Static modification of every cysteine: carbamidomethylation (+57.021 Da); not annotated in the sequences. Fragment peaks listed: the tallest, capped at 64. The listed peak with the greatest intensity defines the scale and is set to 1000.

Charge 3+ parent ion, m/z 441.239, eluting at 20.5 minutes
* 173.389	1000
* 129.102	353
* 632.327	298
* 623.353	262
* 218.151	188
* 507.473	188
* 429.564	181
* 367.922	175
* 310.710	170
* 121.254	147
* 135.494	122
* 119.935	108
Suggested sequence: KIVM[Oxidation]TTEDGIAK, probability 0.60
Observed mass: 1320.695 Da
Fragment matches:
y1-H2O 129.102
y2 218.151
y6 632.327

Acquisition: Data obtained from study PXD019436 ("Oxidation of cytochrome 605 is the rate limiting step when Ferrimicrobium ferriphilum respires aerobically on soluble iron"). The origin of the sample is Ferrimicrobium acidiphilum DSM 19497. Digest: trypsin. Instrument = Orbitrap Fusion; fragmentation = HCD.